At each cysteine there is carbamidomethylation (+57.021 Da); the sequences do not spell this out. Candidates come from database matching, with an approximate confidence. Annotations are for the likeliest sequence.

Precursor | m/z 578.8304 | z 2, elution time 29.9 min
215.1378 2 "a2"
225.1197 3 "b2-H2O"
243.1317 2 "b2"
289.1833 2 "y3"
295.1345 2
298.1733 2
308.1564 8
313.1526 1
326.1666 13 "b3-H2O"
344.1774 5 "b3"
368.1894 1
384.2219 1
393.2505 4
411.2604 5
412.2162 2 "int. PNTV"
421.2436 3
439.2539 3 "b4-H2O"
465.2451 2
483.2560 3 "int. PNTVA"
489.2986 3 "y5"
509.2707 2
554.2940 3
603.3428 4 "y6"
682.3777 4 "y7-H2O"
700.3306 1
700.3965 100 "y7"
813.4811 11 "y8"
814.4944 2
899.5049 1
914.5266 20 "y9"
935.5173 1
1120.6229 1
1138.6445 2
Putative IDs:
1. ELTLPNTVAAK: very strong
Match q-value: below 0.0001
Order taken from the database: E1-L2, T7-V8, A9-K11

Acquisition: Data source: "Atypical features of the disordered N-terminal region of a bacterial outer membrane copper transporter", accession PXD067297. The sample derives from Caulobacter vibrioides NA1000. Conditions of this sample: strain: NA1000; medium: PYE. The digesting enzyme was trypsin. Acquisition instrument: timsTOF Pro.